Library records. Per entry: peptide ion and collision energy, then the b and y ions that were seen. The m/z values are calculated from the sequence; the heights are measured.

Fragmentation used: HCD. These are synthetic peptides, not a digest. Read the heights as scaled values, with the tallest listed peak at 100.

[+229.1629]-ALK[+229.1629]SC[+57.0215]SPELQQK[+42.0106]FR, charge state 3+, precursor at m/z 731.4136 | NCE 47
175.119 68 y1
301.207 100 b1
322.187 18 y2
414.291 44 b2
429.794 11 b4++
492.293 11 y3
509.810 19 b5++
553.326 25 b6++
620.352 14 y4
666.373 45 b8++
748.410 11 y5
861.494 22 y6
1087.589 18 y8
1174.621 9 y9
1334.652 4 y10
1421.684 6 y11

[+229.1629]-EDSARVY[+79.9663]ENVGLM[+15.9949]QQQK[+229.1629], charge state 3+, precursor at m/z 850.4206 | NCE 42
359.213 22 b1
376.276 100 y1
394.709 39 b5++
444.243 10 b6++
474.240 72 b2
504.334 69 y2
561.272 17 b3
565.758 7 b7++
630.279 16 b8++
632.309 11 b4
632.393 38 y3
687.300 49 b9++
736.835 18 b10++
760.451 30 y4
765.345 57 b11++
788.410 10 b5
821.887 11 b12++
887.478 4 b6
1373.594 6 b9
1529.683 4 b11

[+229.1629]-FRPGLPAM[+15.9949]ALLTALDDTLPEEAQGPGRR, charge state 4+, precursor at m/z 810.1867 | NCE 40
175.119 62 y1
267.173 6 b2++
331.220 4 y2
335.691 5 y6++
344.211 6 b4++
371.209 29 y7++
377.239 6 b1
400.753 7 b5++
435.731 22 y8++
449.279 7 b6++
484.798 21 b7++
485.294 21 y4
533.340 6 b2
542.316 8 y5
548.778 57 y10++
558.315 41 b8++
593.834 46 b9++
605.320 16 y11++
650.376 52 b10++
655.844 100 y12++
670.374 15 y6
706.918 26 b11++
713.358 55 y13++
741.411 14 y7
757.442 35 b12++
770.871 15 y14++
792.960 17 b13++
800.498 16 b5
827.413 16 y15++
862.932 30 y16++
870.454 10 y8
907.016 6 b15++
913.456 39 y17++
964.529 12 b16++
968.588 10 b7
969.998 26 y18++
1026.540 15 y19++
1062.058 10 y20++
1096.549 37 y10

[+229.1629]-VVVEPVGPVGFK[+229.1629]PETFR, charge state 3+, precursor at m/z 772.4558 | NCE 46
175.119 32 y1
322.187 6 y2
329.239 100 b1
423.235 14 y3
428.307 93 b2
527.375 47 b3
605.843 2 y8++
649.330 16 y5
656.418 51 b4
703.903 2 y10++
732.414 3 y11++
753.471 5 b5
830.475 1 y13++
852.539 3 b6
909.561 4 b7
1006.588 2 y6
1153.657 1 y7
1210.678 4 y8
1309.747 3 y9
1406.799 2 y10
1463.821 3 y11
1659.942 2 y13

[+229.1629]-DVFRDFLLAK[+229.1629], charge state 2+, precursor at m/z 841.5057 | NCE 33
345.197 5 b1
376.276 21 y1
444.266 4 b2
447.313 12 y2
546.342 2 y7++
560.397 6 y3
561.811 1 b7++
591.334 2 b3
618.353 3 b8++
619.877 3 y8++
653.871 3 b9++
669.411 100 y9++
673.481 4 y4
747.435 8 b4
820.549 21 y5
862.462 15 b5
935.576 7 y6
1009.530 1 b6
1122.615 2 b7
1235.699 3 b8
1306.736 5 b9
1337.814 1 y9

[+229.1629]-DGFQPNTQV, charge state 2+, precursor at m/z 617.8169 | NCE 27
246.145 9 y2
345.197 6 b1
347.193 7 y3
549.287 12 b3
558.288 17 y5
677.346 100 b4
888.441 15 b6
989.489 14 b7

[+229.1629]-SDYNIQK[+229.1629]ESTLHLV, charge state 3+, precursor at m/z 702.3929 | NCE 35
231.170 11 y2
368.229 13 y3
432.229 15 b2
595.292 9 b3
654.372 20 b7++
709.335 30 b4
718.893 17 b8++
762.409 17 b9++
812.933 100 b10++
822.419 9 b5
869.475 93 b11++
938.004 9 b12++

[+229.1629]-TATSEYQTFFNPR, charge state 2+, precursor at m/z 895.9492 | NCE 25
175.119 20 y1
272.172 77 y2
331.218 100 b1
386.215 22 y3
402.255 67 b2
503.303 67 b3
533.283 18 y4
590.335 27 b4
680.352 18 y5
719.377 77 b5
781.399 22 y6
882.441 35 b6
909.458 20 y7
1010.499 22 b7
1072.521 43 y8
1111.547 20 b8
1201.564 10 y9
1258.615 10 b9
1288.596 20 y10
1389.643 15 y11
1460.680 15 y12
1519.727 10 b11